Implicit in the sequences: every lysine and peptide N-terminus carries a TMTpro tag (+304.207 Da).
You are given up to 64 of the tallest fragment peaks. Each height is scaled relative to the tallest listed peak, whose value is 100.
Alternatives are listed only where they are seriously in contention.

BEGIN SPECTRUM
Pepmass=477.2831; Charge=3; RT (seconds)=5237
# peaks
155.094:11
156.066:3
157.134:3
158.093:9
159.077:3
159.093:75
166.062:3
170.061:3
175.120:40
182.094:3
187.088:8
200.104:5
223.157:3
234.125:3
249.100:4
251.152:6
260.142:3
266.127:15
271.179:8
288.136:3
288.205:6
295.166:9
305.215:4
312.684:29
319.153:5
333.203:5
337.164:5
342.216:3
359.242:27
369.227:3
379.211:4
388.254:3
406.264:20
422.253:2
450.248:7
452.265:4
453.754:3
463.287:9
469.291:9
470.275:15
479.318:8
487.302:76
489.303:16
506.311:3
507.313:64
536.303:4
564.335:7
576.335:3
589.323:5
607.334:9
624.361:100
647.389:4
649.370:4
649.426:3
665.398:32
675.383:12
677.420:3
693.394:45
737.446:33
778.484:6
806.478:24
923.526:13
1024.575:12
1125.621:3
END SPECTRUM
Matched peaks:
* 175.120 = y1
* 288.205 = y2
* 359.242 = y3
* 487.302 = y4
* 624.361 = y5
* 312.684 = y5++
* 737.446 = y6
* 369.227 = y6++
* 923.526 = y7
* 1024.575 = y8
* 406.264 = b1
* 507.313 = b2
* 693.394 = b3
* 806.478 = b4
* 536.303 = b6++
* 158.093 = y1-NH3
* 271.179 = y2-NH3
* 342.216 = y3-NH3
* 469.291 = y4-H2O
* 470.275 = y4-NH3
* 607.334 = y5-NH3
* 453.754 = y7-NH3++
* 489.303 = b2-H2O
* 675.383 = b3-H2O
* 479.318 = a2
* 665.398 = a3
* 778.484 = a4
* 200.104 = internal-QA
* 223.157 = internal-LH-CO
* 251.152 = internal-LH
* 260.142 = internal-TW-CO
* 266.127 = internal-HQ
* 288.136 = internal-TW
* 337.164 = internal-HQA
* 379.211 = internal-LHQ
* 450.248 = internal-LHQA
* 159.093 = Imm-W
* 305.215 = whole tag
Likeliest peptide: TTWLHQALR
ID confidence: almost certain, 99%
Modified residues: only the fixed ones
Monoisotopic mass: 1428.8162 Da
Precursor error: +7.9 ppm
Intensity explained: 87%
Cleavages seen: 8 of 8
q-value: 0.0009
Protein match: C-terminal-binding protein 1 (Ctbp1, O88712)
Protein positions: 143-151

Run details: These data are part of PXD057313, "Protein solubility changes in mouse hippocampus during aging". Species sampled: Mus musculus. The peptides result from digestion with trypsin. Spectra were recorded on Orbitrap Exploris 480 using HCD fragmentation.